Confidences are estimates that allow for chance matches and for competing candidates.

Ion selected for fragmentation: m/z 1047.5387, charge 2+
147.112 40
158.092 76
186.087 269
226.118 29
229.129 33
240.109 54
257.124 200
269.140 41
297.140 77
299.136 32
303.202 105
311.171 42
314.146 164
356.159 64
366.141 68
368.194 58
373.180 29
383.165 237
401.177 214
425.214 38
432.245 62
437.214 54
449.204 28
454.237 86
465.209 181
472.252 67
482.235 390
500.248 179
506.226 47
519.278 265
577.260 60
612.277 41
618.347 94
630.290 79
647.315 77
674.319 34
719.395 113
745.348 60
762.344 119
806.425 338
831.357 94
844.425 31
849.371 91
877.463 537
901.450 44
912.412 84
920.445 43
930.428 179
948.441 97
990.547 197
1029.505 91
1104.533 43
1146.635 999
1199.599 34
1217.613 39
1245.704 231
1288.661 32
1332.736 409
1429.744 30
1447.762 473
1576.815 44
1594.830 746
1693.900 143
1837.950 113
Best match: NAAGSVFDSVVGLASTVSEGVK 0.99
Modified residues: none
Molecular formula: C90H148N24O33
Monoisotopic mass: 2093.0641 Da
Mass error: -0.6 ppm
Bonds covered: 18 of 21
Assignments: [(147.11, "y1"), (303.20, "y3"), (432.25, "y4"), (519.28, "y5"), (618.35, "y6"), (719.40, "y7"), (806.43, "y8"), (877.46, "y9"), (990.55, "y10"), (1146.64, "y12"), (1245.70, "y13"), (1332.74, "y14"), (1447.76, "y15"), (1594.83, "y16"), (1693.90, "y17"), (1837.95, "y19"), (186.09, "b2"), (257.12, "b3"), (314.15, "b4"), (401.18, "b5"), (500.25, "b6"), (647.32, "b7"), (762.34, "b8"), (849.37, "b9"), (948.44, "b10"), (1104.53, "b12"), (1217.61, "b13"), (1288.66, "b14"), (1429.74, "y15-H2O"), (1576.82, "y16-H2O"), (383.17, "b5-H2O"), (482.24, "b6-H2O"), (630.29, "b7-NH3"), (831.36, "b9-H2O"), (930.43, "b10-H2O"), (1029.51, "b11-H2O"), (1199.60, "b13-H2O"), (158.09, "a2"), (229.13, "a3"), (373.18, "a5"), (472.25, "a6"), (920.45, "a10"), (449.20, "int SVFD")]

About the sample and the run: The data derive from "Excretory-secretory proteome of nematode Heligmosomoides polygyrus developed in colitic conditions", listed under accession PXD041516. Species: Heligmosomoides polygyrus bakeri. Sample conditions: material: excretory-secretory products; time: L4 stage (6 days post infection). Protease used: trypsin. The instrument was LTQ Orbitrap Elite.